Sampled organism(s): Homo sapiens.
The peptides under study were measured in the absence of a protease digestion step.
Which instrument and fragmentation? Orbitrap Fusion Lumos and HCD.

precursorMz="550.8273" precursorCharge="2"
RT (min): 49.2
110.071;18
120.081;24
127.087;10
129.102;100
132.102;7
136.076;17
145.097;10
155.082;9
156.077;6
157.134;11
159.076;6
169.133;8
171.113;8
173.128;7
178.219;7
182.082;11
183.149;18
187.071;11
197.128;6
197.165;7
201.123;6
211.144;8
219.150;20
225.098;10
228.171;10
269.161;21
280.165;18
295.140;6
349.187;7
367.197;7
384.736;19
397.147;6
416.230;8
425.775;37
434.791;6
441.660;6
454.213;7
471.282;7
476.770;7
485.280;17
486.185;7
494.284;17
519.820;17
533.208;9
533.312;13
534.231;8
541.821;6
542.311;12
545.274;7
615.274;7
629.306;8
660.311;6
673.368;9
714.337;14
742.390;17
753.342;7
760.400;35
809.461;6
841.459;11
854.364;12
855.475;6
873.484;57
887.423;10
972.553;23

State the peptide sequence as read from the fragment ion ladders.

Neutral precursor mass: 1099.640 Da, from m/z 550.8273 at charge 2+.

y series, read from the C-terminus, beginning at water plus a proton (19.018):
y1 132.102: +113.084 = L/I
y2 269.161: +137.059 = H
y3 416.230: +147.069 = F
y4 545.274: +129.044 = E
y5 673.368: +128.094 = K
y6 760.400: +87.032 = S
y7 873.484: +113.084 = L/I
y8 972.553: +99.069 = V
Step from the final y ion to the whole peptide (MH+): 128.09 = K

Matched to KVLSKEFHL, 1099.639 Da calc. Caveat: nothing in these steps tells L from I.

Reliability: 0.99
Assigned peaks:
y1: 132.102
y2: 269.161
y3: 416.230
y4: 545.274
y5: 673.368
y6: 760.400
y7: 873.484
y8: 972.553
b2: 228.171
b8 2+: 485.280
y6-H2O: 742.390
y7-H2O: 855.475
b2-NH3: 211.144
b8-NH3 2+: 476.770
precursor-H2O 2+: 541.821
precursor-NH3 2+: 542.311
H immonium: 110.071
F immonium: 120.081